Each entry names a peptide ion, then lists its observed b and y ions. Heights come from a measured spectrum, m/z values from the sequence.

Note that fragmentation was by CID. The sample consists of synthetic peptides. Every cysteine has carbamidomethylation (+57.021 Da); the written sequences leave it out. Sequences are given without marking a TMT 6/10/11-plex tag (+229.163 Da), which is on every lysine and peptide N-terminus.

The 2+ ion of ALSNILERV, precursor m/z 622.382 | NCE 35
274.187,"33" "y2"
301.207,"33" "b1"
414.291,"22" "b2"
501.323,"11" "b3"
563.843,"100" "b8²⁺"
615.366,"44" "b4"
728.450,"100" "b5"
743.441,"11" "y6"
830.473,"44" "y7"
841.534,"67" "b6"
943.557,"44" "y8"
970.577,"78" "b7"

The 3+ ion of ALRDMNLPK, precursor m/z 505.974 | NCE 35
237.168,"9" "y2²⁺"
285.700,"6" "b3²⁺"
293.710,"2" "y3²⁺"
301.207,"4" "b1"
343.213,"35" "b4²⁺"
376.276,"21" "y1"
408.734,"3" "b5²⁺"
414.291,"5" "b2"
465.755,"32" "b6²⁺"
473.328,"100" "y2"
522.297,"16" "b7²⁺"
551.816,"1" "y7²⁺"
570.823,"8" "b8²⁺"
586.413,"8" "y3"
608.358,"4" "y8²⁺"
685.419,"5" "b4"
700.456,"3" "y4"
816.460,"1" "b5"
831.496,"10" "y5"
930.503,"4" "b6"
946.523,"2" "y6"
1043.587,"5" "b7"

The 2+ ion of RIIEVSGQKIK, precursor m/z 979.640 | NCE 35
376.276,"49" "y1"
386.271,"22" "b1"
489.360,"20" "y2"
499.355,"9" "b2"
559.869,"4" "y6²⁺"
609.403,"4" "y7²⁺"
612.439,"18" "b3"
673.924,"7" "y8²⁺"
730.466,"4" "y9²⁺"
735.464,"80" "b9²⁺"
741.482,"89" "b4"
787.008,"16" "y10²⁺"
792.006,"67" "b10²⁺"
840.550,"22" "b5"
846.618,"31" "y3"
927.582,"22" "b6"
984.604,"4" "b7"
1031.698,"31" "y5"
1112.662,"13" "b8"
1118.730,"53" "y6"
1217.798,"100" "y7"
1346.841,"31" "y8"
1459.925,"24" "y9"
1469.920,"20" "b9"
1573.009,"33" "y10"
1583.005,"29" "b10"

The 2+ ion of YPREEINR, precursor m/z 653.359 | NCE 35
289.162,"5" "y2"
388.219,"5" "b4²⁺"
393.234,"56" "b1"
402.246,"86" "y3"
452.740,"18" "b5²⁺"
457.246,"37" "y7²⁺"
490.286,"4" "b2"
509.282,"12" "b6²⁺"
531.289,"71" "y4"
566.303,"100" "b7²⁺"
646.387,"33" "b3"
660.331,"13" "y5"
775.430,"41" "b4"
904.473,"86" "b5"
913.485,"24" "y7"
1017.557,"10" "b6"
1131.600,"73" "b7"

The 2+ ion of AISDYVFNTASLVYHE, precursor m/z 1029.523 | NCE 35
301.207,"14" "b1"
414.291,"9" "b2"
448.183,"23" "y3"
501.323,"6" "b3"
547.251,"9" "y4"
590.785,"3" "y10²⁺"
616.350,"60" "b4"
660.335,"11" "y5"
721.851,"6" "y12²⁺"
747.367,"46" "y6"
779.414,"31" "b5"
818.404,"11" "y7"
822.881,"3" "y14²⁺"
878.482,"100" "b6"
879.423,"34" "y15²⁺"
919.452,"11" "y8"
955.996,"100" "b15²⁺"
1033.495,"3" "y9"
1139.593,"31" "b8"
1180.563,"26" "y10"
1240.641,"20" "b9"
1279.632,"11" "y11"
1311.678,"40" "b10"
1398.710,"14" "b11"
1442.695,"31" "y12"
1511.794,"17" "b12"
1610.863,"66" "b13"
1644.754,"9" "y14"
1757.838,"6" "y15"
1773.926,"34" "b14"

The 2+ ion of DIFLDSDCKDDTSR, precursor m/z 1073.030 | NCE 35
345.197,"12" "b1"
363.199,"17" "y3"
458.281,"10" "b2"
478.226,"22" "y4"
555.774,"5" "y7²⁺"
593.253,"2" "y5"
605.350,"18" "b3"
656.804,"19" "y9²⁺"
714.317,"2" "y10²⁺"
718.434,"10" "b4"
770.859,"2" "y11²⁺"
776.908,"1" "b9²⁺"
833.461,"100" "b5"
834.421,"30" "b10²⁺"
844.393,"7" "y12²⁺"
891.935,"27" "b11²⁺"
900.935,"84" "y13²⁺"
920.493,"6" "b6"
942.458,"2" "b12²⁺"
950.510,"9" "y6"
985.974,"15" "b13²⁺"
1035.520,"63" "b7"
1110.541,"53" "y7"
1195.550,"1" "b8"
1225.568,"5" "y8"
1312.600,"78" "y9"
1427.627,"11" "y10"
1540.711,"7" "y11"
1552.808,"2" "b9"
1667.835,"25" "b10"
1687.780,"7" "y12"
1782.862,"23" "b11"
1800.864,"6" "y13"
1970.942,"3" "b13"

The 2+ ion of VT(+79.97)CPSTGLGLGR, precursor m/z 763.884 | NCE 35
329.239,"7" "b1"
345.224,"3" "y3"
402.246,"4" "y4"
509.261,"1" "y10²⁺"
510.253,"10" "b2"
515.330,"3" "y5"
572.352,"21" "y6"
670.283,"30" "b3"
673.399,"4" "y7"
857.484,"35" "y9"
955.416,"2" "b6"
1012.437,"1" "b7"
1017.515,"100" "y10"
1125.521,"4" "b8"
1182.543,"2" "b9"
1198.529,"2" "y11"
1295.627,"2" "b10"
1352.648,"3" "b11"

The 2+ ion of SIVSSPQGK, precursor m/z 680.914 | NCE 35
317.202,"26" "b1"
329.708,"1" "y4²⁺"
376.276,"15" "y1"
430.286,"43" "b2"
433.297,"22" "y2"
466.274,"1" "y7²⁺"
522.816,"3" "y8²⁺"
529.355,"56" "b3"
561.356,"7" "y3"
616.387,"41" "b4"
658.409,"100" "y4"
703.419,"34" "b5"
745.441,"34" "y5"
800.472,"1" "b6"
832.473,"71" "y6"
928.530,"9" "b7"
931.541,"45" "y7"
985.552,"5" "b8"
1044.625,"16" "y8"

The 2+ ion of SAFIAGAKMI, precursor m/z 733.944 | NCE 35
317.202,"15" "b1"
388.239,"22" "b2"
535.308,"42" "b3"
540.328,"1" "y8²⁺"
575.846,"4" "y9²⁺"
602.876,"48" "b8²⁺"
620.400,"24" "y3"
648.392,"47" "b4"
668.397,"100" "b9²⁺"
691.437,"14" "y4"
719.429,"39" "b5"
748.459,"40" "y5"
776.450,"10" "b6"
819.496,"64" "y6"
847.488,"11" "b7"
932.580,"25" "y7"
1079.648,"23" "y8"
1150.686,"14" "y9"